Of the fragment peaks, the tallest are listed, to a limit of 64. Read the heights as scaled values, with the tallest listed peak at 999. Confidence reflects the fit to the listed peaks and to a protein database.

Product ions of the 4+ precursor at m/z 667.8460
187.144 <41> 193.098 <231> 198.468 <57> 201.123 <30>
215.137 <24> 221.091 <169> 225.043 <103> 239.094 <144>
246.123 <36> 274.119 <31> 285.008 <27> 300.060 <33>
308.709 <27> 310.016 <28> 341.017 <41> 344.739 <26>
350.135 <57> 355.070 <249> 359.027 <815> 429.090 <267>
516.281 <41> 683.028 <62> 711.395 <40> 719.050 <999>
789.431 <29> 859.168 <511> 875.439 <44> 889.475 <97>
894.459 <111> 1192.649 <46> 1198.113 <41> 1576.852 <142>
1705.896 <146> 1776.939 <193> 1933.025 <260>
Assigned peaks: {"y18+": 1933.025, "a2+": 193.098, "y16+": 1776.939, "b2+": 221.091, "y15+": 1705.896, "y14+": 1576.852, "y7+": 894.459, "b3+": 350.135, "y10+": 1192.649}
Suggested sequence: GYELSWGVAEGVVEGIKGYLEKER, fairly confident, 90%
Chemical formula: C121H186N30O38 | Theoretical neutral mass: 2667.3544 Da | Bonds covered: 8 of 23 | Source protein: FAD dependent oxidoreductase domain-containing protein (SMACR_02862, A0A8S8ZS38) | Position in protein: 361-384 | Species: Sordaria macrospora | Observed mass: 2667.355 Da | Order not fixed by the main ion series: G1-Y2, L4-W6, G7-V8, G11-E14, G15-K17, G18-R24

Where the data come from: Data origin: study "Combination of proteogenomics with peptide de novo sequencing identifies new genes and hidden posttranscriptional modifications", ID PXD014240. The sample was taken from Sordaria macrospora. Sample conditions: strain: R19027 (wild type); genotype: wild type; genome: PRJNA391581; material: mycelium; time: 7 days; medium: BMM liquid medium; method: trypsin digestion, pH 8. Protease used: trypsin.